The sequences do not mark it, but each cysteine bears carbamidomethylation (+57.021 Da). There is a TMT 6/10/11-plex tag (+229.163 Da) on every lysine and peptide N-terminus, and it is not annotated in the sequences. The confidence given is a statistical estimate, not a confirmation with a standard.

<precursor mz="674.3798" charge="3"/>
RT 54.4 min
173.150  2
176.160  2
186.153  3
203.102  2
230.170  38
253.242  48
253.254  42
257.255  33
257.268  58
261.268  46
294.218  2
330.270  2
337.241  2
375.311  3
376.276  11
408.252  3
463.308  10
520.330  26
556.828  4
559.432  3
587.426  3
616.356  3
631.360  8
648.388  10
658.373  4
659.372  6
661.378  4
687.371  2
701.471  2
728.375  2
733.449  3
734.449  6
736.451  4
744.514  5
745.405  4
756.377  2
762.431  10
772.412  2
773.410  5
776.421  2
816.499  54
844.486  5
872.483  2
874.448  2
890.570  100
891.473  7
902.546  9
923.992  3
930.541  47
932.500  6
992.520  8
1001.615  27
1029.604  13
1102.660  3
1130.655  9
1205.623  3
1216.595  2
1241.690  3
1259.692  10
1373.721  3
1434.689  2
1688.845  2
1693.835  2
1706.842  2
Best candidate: KNDNVTENQGSK
Probability correct: 0.99
Other possibilities: none close
Mods: only the fixed ones
Theoretical neutral mass: 2020.1158 Da
Matched intensity: 44%
Backbone bonds with an ion: 11 of 11
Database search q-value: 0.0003
Source protein: Pre-mRNA-splicing factor CWC22 (MGAL_10B027643, A0A8B6H3T7)
Annotation: 230.17 = cleaved tag, 294.22 = b1^2, 376.28 = y1, 463.31 = y2, 520.33 = y3, 556.83 = b6-18^2, 559.43 = a1, 587.43 = b1, 631.36 = y4-17, 648.39 = y4, 687.37 = b8^2, 701.47 = b2, 745.41 = y5-17, 762.43 = y5, 816.50 = b3, 874.45 = y6-17, 891.47 = y6, 902.55 = a4, 930.54 = b4, 992.52 = y7, 1001.62 = a5, 1029.60 = b5, 1102.66 = a6, 1130.66 = b6, 1205.62 = y9, 1241.69 = b7-18, 1259.69 = b7, 1434.69 = y11

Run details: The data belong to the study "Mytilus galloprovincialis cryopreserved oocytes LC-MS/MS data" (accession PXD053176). Species: Mytilus galloprovincialis. Recorded for this sample: material: oocytes; multiplexed conditions: seawater control, DMSO 1.5 M, ethylene glycol 1.5 M, each cryoprotectant with flash freezing or monitored slow freezing; fraction: 4. enzyme=trypsin. The instrument was LTQ Orbitrap Elite.